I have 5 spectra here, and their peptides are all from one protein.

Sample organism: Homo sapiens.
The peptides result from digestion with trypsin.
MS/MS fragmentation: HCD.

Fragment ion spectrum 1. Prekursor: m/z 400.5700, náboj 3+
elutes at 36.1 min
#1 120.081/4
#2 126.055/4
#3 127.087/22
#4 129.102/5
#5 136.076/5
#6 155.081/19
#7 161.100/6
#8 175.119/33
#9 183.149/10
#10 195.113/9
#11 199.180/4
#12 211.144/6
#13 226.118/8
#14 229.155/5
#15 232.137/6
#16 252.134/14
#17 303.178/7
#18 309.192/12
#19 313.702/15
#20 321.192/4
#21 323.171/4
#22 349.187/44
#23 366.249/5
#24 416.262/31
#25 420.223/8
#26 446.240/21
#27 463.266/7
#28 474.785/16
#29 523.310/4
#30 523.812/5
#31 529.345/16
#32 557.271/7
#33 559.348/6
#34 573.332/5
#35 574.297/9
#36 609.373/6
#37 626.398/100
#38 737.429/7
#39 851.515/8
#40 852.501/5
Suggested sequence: GPPPPQPLLQR
Confidence: very high
Close rivals: none in contention
Fragment assignments:
m/z 175.119: y1
m/z 303.178: y2
m/z 416.262: y3
m/z 529.345: y4
m/z 626.398: y5
m/z 313.702: y5^2
m/z 851.515: y7
m/z 474.785: y8^2
m/z 523.310: y9^2
m/z 155.081: b2
m/z 252.134: b3
m/z 349.187: b4
m/z 446.240: b5
m/z 574.297: b6
m/z 609.373: y5-NH3
m/z 737.429: y6-NH3
m/z 557.271: b6-NH3
m/z 127.087: a2
m/z 321.192: a4
m/z 183.149: int(PL-CO)
m/z 195.113: int(PP)
m/z 211.144: int(PL)
m/z 226.118: int(PQ)
m/z 323.171: int(PPQ)
m/z 420.223: int(PPPQ)
m/z 523.812: y9^2 M+1

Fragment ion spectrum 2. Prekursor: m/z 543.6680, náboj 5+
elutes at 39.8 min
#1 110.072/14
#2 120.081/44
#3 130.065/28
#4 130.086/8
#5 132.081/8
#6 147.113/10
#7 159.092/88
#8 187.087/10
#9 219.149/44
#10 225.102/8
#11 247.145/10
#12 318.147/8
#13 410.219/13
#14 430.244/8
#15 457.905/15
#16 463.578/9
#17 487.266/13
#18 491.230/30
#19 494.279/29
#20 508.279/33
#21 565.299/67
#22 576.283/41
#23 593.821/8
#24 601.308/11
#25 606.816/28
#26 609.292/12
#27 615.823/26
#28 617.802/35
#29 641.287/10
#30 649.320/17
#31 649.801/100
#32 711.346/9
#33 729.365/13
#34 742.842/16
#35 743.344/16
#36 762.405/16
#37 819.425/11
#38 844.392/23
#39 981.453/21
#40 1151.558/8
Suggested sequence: FVQHHIGPVNTWM[Oxidation]GLHDQNGPWK
Confidence: very high
Close rivals: none in contention
Fragment assignments:
m/z 147.113: y1
m/z 430.244: y3
m/z 487.266: y4
m/z 601.308: y5
m/z 729.365: y6
m/z 844.392: y7
m/z 981.453: y8
m/z 491.230: y8^2
m/z 1151.558: y10
m/z 576.283: y10^2
m/z 649.801: y11^2
m/z 742.842: y12^2
m/z 247.145: b2
m/z 649.320: b5
m/z 762.405: b6
m/z 819.425: b7
m/z 410.219: b7^2
m/z 508.279: b9^2
m/z 565.299: b10^2
m/z 615.823: b11^2
m/z 130.086: y1-NH3
m/z 617.802: y11-CH4SO^2
m/z 641.287: y11-NH3^2
m/z 606.816: b11-H2O^2
m/z 219.149: a2
m/z 318.147: int(M[Oxidation]GL)
m/z 110.072: immonium H
m/z 120.081: immonium F
m/z 159.092: immonium W
m/z 743.344: y12^2 M+1

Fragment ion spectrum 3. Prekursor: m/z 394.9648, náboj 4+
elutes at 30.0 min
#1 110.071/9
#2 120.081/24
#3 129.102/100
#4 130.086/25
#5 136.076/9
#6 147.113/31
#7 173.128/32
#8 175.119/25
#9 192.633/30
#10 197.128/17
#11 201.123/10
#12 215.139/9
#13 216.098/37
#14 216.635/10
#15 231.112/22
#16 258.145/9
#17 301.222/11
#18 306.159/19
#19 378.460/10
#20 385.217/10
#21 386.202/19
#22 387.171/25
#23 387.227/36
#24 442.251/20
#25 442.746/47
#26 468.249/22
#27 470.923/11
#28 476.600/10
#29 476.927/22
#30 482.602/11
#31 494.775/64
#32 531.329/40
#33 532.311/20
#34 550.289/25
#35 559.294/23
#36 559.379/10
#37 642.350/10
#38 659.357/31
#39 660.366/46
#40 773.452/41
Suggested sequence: MKSLESQLEKQQK
Confidence: very high
Close rivals: none in contention
Fragment assignments:
m/z 147.113: y1
m/z 531.329: y4
m/z 660.366: y5
m/z 773.452: y6
m/z 387.227: y6^2
m/z 494.775: y8^2
m/z 559.294: y9^2
m/z 659.357: y11^2
m/z 482.602: y12^3
m/z 129.102: y1-H2O
m/z 130.086: y1-NH3
m/z 258.145: y2-NH3
m/z 385.217: y3-H2O
m/z 386.202: y3-NH3
m/z 642.350: y5-H2O
m/z 442.746: y7-NH3^2
m/z 550.289: y9-H2O^2
m/z 442.251: b4-H2O
m/z 173.128: int(SL-CO)
m/z 201.123: int(SL)
m/z 216.098: int(SQ)

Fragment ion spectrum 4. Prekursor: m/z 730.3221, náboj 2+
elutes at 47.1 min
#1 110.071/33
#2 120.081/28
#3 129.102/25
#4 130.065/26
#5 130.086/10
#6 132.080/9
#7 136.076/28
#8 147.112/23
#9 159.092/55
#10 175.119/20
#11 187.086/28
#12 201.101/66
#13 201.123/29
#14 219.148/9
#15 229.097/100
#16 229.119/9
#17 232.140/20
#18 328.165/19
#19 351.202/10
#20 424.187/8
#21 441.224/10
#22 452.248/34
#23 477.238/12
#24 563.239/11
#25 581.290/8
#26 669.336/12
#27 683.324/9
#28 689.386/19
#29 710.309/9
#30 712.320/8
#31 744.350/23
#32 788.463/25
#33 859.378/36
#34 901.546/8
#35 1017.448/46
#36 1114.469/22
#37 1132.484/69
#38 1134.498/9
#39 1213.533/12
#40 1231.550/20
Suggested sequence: [Acetyl]-WVDGTDYETGFK
Confidence: very high
Close rivals: none in contention
Fragment assignments:
m/z 147.112: y1
m/z 351.202: y3
m/z 452.248: y4
m/z 581.290: y5
m/z 744.350: y6
m/z 859.378: y7
m/z 1017.448: y9
m/z 1132.484: y10
m/z 1231.550: y11
m/z 229.097: b1
m/z 328.165: b2
m/z 129.102: y1-H2O
m/z 130.086: y1-NH3
m/z 1114.469: y10-H2O
m/z 1213.533: y11-H2O
m/z 201.101: a1
m/z 120.081: immonium F
m/z 136.076: immonium Y
m/z 159.092: immonium W

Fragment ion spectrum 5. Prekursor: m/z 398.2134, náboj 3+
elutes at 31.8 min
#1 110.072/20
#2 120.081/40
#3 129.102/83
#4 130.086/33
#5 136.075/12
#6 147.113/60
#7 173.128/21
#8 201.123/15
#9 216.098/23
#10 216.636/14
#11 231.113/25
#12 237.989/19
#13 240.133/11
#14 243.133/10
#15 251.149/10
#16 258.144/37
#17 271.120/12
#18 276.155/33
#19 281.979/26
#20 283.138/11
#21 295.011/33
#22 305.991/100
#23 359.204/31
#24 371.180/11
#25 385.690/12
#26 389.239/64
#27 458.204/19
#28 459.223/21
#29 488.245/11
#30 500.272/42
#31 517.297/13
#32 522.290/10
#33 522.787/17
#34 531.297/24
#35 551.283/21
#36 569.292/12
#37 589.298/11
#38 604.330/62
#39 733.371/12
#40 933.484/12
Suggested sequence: MKSLESQLEK
Confidence: very high
Close rivals: none in contention
Fragment assignments:
m/z 147.113: y1
m/z 276.155: y2
m/z 389.239: y3
m/z 517.297: y4
m/z 604.330: y5
m/z 733.371: y6
m/z 933.484: y8
m/z 531.297: y9^2
m/z 589.298: b5
m/z 129.102: y1-H2O
m/z 130.086: y1-NH3
m/z 258.144: y2-H2O
m/z 500.272: y4-NH3
m/z 522.290: y9-H2O^2
m/z 173.128: int(SL-CO)
m/z 201.123: int(SL)
m/z 216.098: int(SQ)
m/z 243.133: int(LE)

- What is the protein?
  Asialoglycoprotein receptor 1 (ASGR1, P07306).

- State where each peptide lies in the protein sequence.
  GPPPPQPLLQR (24-34), MKSLESQLEK (102-111), MKSLESQLEKQQK (102-114), FVQHHIGPVNTWMGLHDQNGPWK (200-222), WVDGTDYETGFK (223-234).

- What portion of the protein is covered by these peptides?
  59 of the 291 residues, or 20%.